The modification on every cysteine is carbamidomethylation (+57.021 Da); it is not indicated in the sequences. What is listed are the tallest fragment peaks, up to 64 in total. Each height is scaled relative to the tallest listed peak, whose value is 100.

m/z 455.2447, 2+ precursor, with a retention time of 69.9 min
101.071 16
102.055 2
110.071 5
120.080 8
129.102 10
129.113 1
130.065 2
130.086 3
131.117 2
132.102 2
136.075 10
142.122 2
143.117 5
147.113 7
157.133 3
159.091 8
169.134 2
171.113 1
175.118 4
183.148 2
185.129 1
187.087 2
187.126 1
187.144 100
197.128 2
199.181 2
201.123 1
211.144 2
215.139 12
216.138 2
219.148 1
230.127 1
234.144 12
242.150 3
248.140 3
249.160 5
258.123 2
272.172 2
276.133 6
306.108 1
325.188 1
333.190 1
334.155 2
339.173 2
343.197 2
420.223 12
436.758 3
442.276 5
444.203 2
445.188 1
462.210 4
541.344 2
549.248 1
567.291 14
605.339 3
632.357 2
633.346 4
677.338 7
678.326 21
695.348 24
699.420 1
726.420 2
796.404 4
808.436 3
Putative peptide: TLQFWSK
How sure: confident, 99%
PTMs: none
Share of listed intensity explained: 74%
Backbone bonds with an ion: 6 of 6
Species: Cricetulus griseus
Fragment assignments: 187.144 (a2), 695.348 (y5), 678.326 (y5-NH3), 101.071 (Q immonium), 567.291 (y4), 215.139 (b2), 234.144 (y2), 420.223 (y3), 129.102 (y1-H2O), 159.091 (W immonium), 120.080 (F immonium), 677.338 (y5-H2O), 147.113 (y1), 276.133 (int(QF)), 462.210 (int(QFW)), 808.436 (y6), 242.150 (int(LQ)), 248.140 (int(QF-CO)), 130.086 (y1-NH3), 339.173 (y5-H2O++), 197.128 (b2-H2O), 343.197 (b3), 334.155 (int(FW)), 325.188 (b3-H2O), 549.248 (int(QFWS))

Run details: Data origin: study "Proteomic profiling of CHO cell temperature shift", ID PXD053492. Organism: Cricetulus griseus. Sample details: strain: CHO-K1 (monoclonal antibody producing); material: cells; medium: SFM-II; treatment: temperature shift to 31 °C. Peptides were produced with trypsin as the protease. Instrument and fragmentation method: Orbitrap Eclipse, HCD.